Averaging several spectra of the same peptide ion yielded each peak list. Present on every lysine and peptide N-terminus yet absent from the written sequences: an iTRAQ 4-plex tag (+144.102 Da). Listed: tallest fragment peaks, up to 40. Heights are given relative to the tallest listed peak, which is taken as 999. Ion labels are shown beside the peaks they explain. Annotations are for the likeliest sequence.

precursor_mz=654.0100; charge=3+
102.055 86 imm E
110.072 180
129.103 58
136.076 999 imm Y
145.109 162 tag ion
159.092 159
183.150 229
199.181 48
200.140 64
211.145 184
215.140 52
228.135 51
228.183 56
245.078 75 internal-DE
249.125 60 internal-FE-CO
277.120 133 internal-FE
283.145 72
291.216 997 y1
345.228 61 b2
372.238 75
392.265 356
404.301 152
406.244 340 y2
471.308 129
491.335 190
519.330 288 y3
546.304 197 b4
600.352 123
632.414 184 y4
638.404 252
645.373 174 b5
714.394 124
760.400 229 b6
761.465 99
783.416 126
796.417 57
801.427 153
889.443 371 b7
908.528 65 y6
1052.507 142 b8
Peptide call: SISNVDEYFELLDK
Confidence: almost certain
Modifications: only the fixed ones
Order not shown by the fragments: S1-I2, S3-N4, F9-E10

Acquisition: Organism of origin: Plasmodium falciparum. Fragmentation was carried out by HCD.